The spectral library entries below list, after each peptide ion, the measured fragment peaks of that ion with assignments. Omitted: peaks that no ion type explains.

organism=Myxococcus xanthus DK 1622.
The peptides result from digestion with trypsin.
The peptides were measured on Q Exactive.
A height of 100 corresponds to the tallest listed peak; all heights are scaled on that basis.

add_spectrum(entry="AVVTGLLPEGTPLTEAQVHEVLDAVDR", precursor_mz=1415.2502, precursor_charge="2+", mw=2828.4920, mz_array=np.array([270.181, 272.161, 371.227, 410.240, 428.249, 460.252, 513.339, 523.325, 541.335, 626.422, 636.406, 654.423, 688.358, 787.433, 896.463, 916.472, 1053.529, 1088.548, 1145.083, 1152.599, 1280.650, 1351.695, 1480.746, 1581.773, 1791.930, 1949.990, 2176.091, 2289.147]), intensity_array=np.array([4, 12, 6, 10, 16, 30, 21, 14, 58, 5, 5, 27, 13, 14, 16, 9, 21, 42, 10, 12, 10, 13, 4, 9, 44, 12, 100, 5]), label=["b3+", "internal-TGL", "b4+", "b5-H2O+", "b5+", "y4+", "a6+", "b6-H2O+", "b6+", "a7+", "b7-H2O+", "b7+", "y6+", "y7+", "y16++", "y8+", "y9+", "y20++", "y21++", "y10+", "y11+", "y12+", "y13+", "y14+", "y16+", "y18+", "y20+", "y21+"])
Est. probability: 99%

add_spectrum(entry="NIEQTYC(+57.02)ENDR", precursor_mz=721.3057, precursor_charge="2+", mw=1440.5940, mz_array=np.array([102.056, 136.076, 175.119, 200.139, 228.134, 240.098, 243.134, 258.109, 290.146, 357.178, 404.190, 533.234, 693.261, 856.322, 957.370, 1068.398, 1085.431, 1196.456, 1214.476]), intensity_array=np.array([4, 3, 28, 100, 32, 10, 2, 3, 4, 13, 4, 10, 19, 21, 24, 2, 19, 4, 31]), label=["imm(E)", "imm(Y)", "y1+", "a2+", "b2+", "internal-EQ-H2O", "internal-IE", "internal-EQ", "y2+", "b3+", "y3+", "y4+", "y5+", "y6+", "y7+", "y8-NH3+", "y8+", "y9-H2O+", "y9+"])
Est. probability: 99%

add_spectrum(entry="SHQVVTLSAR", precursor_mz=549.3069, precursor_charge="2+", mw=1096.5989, mz_array=np.array([84.045, 86.097, 110.072, 158.092, 175.119, 197.103, 207.088, 225.098, 266.125, 353.156, 452.225, 505.790, 547.321, 646.389, 745.455, 856.492, 873.515]), intensity_array=np.array([6, 11, 18, 6, 27, 18, 5, 100, 5, 27, 8, 6, 11, 23, 30, 9, 44]), label=["imm(Q-NH3)", "imm(L/I)", "imm(H)", "y1-NH3+", "y1+", "a2+", "b2-H2O+", "b2+", "internal-HQ", "b3+", "b4+", "y9++", "y5+", "y6+", "y7+", "y8-NH3+", "y8+"])
Est. probability: 99%

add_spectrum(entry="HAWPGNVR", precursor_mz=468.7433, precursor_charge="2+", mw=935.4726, mz_array=np.array([70.066, 72.082, 110.072, 175.119, 181.108, 209.103, 377.171, 395.182, 459.739, 525.278, 542.304, 711.360, 728.383, 799.421]), intensity_array=np.array([21, 29, 100, 21, 33, 63, 9, 7, 4, 6, 39, 4, 34, 22]), label=["imm(P)", "imm(V)", "imm(H)", "y1+", "a2+", "b2+", "b3-H2O+", "b3+", "prec-H2O++", "y5-NH3+", "y5+", "y6-NH3+", "y6+", "y7+"])
Est. probability: 99%